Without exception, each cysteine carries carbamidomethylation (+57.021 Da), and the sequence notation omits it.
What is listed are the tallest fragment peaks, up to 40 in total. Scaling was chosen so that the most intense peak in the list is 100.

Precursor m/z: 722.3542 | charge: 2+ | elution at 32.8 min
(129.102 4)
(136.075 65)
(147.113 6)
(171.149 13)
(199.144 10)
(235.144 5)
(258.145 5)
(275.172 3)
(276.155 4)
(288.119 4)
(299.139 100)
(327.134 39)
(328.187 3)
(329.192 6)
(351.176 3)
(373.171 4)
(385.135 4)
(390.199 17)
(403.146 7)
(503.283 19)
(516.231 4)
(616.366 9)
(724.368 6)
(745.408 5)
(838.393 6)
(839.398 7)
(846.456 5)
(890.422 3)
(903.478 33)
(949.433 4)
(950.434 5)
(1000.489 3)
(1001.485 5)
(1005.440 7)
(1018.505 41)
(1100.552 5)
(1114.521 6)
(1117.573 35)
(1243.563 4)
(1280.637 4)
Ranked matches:
#1 YYVN[Deamidated]GTEILNEK | 99%
Formula: C65H98N14O23 | Precursor error: +0.6 ppm | Protein match: Hypothetical lipoprotein (Fjoh_3186, A5FF13) | Protein positions: 205-216 | Organism: Flavobacterium johnsoniae | Measured neutral mass: 1442.694 Da | Order not shown by the fragments: none
Fragment assignments: y1 +K 147.113 | y2 +E 276.155 | y3 +N 390.199 | y4 +L 503.283 | y5 +I 616.366 | y6 +E 745.408 | y7 +T 846.456 | y8 +G 903.478 | y9 +N[Deamidated] 1018.505 | y10 +V 1117.573 | y11 +Y 1280.637 | b2 +YY 327.134 | y1-18 129.102 | y2-18 258.145 | y3-17 373.171 | y9-18 1000.489 | y9-17 1001.485 | y10-17 1100.552 | a2 299.139 | internal-GTE 288.119 | internal-N[Deamidated]GTE 403.146 | imm Y 136.075

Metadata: Species of origin: Flavobacterium johnsoniae UW101. Proteins were proteolysed with trypsin. The measurements were made on Orbitrap Fusion Lumos.